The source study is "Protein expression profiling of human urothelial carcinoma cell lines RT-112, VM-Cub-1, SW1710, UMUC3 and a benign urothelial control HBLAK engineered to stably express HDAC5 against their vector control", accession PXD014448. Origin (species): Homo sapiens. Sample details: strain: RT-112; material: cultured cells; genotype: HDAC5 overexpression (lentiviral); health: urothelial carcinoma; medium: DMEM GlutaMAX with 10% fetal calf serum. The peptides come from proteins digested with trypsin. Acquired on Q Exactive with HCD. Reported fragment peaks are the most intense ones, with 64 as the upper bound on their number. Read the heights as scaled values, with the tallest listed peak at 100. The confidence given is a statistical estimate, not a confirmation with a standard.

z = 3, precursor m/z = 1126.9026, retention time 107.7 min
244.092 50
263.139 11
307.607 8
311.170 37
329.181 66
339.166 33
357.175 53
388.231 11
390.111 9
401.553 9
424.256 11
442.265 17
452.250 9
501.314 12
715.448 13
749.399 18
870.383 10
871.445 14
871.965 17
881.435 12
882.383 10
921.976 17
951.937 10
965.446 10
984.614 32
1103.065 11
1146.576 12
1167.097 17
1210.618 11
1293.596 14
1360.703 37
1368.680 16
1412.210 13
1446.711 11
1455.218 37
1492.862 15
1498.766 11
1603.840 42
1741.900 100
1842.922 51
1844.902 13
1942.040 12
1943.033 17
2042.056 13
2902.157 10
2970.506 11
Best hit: EGGLISSSTQSGAYVVTPFHC(+57.02)TDLGVTILVNR (90%)
Calculated monoisotopic mass: 3377.6926 Da
Share of listed intensity explained: 62%
Bonds covered: 12 of 31
Protein match: Surfeit locus protein 1 (SURF1, Q15526)
Protein's organism: Homo sapiens
Neutral mass: 3377.686 Da
Peak assignments: 244.092 (b(3)); 263.139 (YV internal); 329.181 (a(4)); 339.166 (b(4)-H2O); 357.175 (b(4)); 388.231 (y(3)); 452.250 (b(5)-H2O); 501.314 (y(4)); 715.448 (y(6)); 749.399 (y(13)²⁺); 871.445 (y(15)²⁺); 921.976 (y(16)²⁺); 984.614 (y(9)); 1360.703 (y(12)); 1446.711 (y(27)-NH3²⁺); 1455.218 (y(27)²⁺); 1741.900 (y(15)); 1842.922 (y(16)); 1942.040 (y(17)); 1943.033 (y(17)+i)